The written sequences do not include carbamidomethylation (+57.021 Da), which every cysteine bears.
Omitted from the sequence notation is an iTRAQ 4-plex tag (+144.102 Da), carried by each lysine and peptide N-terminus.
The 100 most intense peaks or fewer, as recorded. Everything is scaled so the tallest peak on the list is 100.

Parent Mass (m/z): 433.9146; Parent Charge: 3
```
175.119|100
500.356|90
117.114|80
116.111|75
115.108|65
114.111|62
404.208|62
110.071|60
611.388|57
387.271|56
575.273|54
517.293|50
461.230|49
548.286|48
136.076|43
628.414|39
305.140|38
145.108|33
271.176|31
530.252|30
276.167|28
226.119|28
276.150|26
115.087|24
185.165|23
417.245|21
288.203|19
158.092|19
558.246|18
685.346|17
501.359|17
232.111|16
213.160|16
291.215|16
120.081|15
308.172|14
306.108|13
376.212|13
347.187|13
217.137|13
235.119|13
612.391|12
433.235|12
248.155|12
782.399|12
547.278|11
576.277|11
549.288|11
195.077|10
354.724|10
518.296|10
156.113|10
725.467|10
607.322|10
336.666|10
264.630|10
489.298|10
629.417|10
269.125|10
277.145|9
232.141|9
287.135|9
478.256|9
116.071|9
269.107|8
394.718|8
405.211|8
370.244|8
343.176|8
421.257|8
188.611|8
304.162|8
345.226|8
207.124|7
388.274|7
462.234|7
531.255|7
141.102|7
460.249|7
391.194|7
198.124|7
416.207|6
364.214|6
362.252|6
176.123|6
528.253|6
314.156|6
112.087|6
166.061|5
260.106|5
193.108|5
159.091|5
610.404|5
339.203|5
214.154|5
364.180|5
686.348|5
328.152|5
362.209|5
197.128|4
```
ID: MANNPQIVIR (0.99)
Formula: C53[13C]3H98N17[15N]O15S | Calculated mass: 1298.7251 Da | Precursor error: -2.4 ppm | Explained intensity: 52% | Bond coverage: 9 of 9 | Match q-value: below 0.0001 | From protein: Isoform 7 of Septin-4 (Septin4, P28661-7) | Protein positions: 244-253 | Neutral mass: 1298.722 Da | Residues whose order the peaks leave open: none
What each peak is:
  112.087 R-17 immonium
  114.111 tag reporter
  115.108 tag reporter
  116.111 tag reporter
  117.114 tag reporter
  145.108 intact tag
  158.092 y1-17
  175.119 y1
  176.123 y1 iso1
  248.155 a1
  271.176 y2-17
  276.150 b1
  288.203 y2
  339.203 internal PQI
  347.187 b2
  354.724 y6-17^2
  370.244 y3-17
  387.271 y3
  388.274 y3 iso1
  461.230 b3
  462.234 b3 iso1
  500.356 y4
  501.359 y4 iso1
  547.278 a4
  558.246 b4-17
  575.273 b4
  576.277 b4 iso1
  611.388 y5-17
  612.391 y5-17 iso1
  628.414 y5
  629.417 y5 iso1
  725.467 y6

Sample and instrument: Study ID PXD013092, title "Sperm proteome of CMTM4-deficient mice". Sample origin: Mus musculus. Sample conditions: material: sperm; itraq mix: Cmtm4 knockout and wild type. Enzymatic digestion was performed using trypsin. Acquisition was done on Q Exactive.